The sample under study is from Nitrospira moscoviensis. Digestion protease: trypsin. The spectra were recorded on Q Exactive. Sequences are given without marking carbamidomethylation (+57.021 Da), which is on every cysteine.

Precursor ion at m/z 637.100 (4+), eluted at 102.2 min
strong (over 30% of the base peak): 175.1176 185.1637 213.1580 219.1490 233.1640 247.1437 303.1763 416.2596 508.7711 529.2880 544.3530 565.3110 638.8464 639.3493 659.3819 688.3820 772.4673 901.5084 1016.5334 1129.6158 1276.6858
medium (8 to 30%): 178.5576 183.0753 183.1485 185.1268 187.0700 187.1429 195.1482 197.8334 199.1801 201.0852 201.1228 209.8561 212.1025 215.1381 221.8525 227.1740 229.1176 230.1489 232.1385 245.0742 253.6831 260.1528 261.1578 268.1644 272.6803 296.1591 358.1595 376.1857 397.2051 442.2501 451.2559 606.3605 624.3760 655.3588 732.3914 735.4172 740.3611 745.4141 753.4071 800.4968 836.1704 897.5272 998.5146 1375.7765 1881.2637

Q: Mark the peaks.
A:
  175.12 y(1)
  232.14 y(2)
  303.18 y(3)
  416.26 y(4)
  544.35 y(5)
  272.68 y(5)++
  659.38 y(6)
  772.47 y(7)
  901.51 y(8)
  451.26 y(8)++
  1016.53 y(9)
  508.77 y(9)++
  1129.62 y(10)
  565.31 y(10)++
  1276.69 y(11)
  638.85 y(11)++
  688.38 y(12)++
  201.09 b(2)
  442.25 y(8)-H2O++
  998.51 y(9)-H2O
  183.08 b(2)-H2O
  296.16 b(3)-H2O
  397.21 b(4)-H2O
  624.38 b(6)-H2O
  753.41 b(7)-H2O
  185.13 internal AI
  185.16 internal IV-CO
  187.14 internal IT-CO
  201.12 internal VE-CO
  213.16 internal IV
  215.14 internal IT
  219.15 internal VF-CO
  229.12 internal VE
  230.15 internal TK
  233.16 internal FL-CO
  245.07 internal DE
  247.14 internal VF
  261.16 internal FL
  358.16 internal LDE
  376.19 internal FLD
  639.35 y(11)++ isotope

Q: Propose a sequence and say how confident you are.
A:
1) EAITKVEQTGIVFLDEIDKIAGR - 99%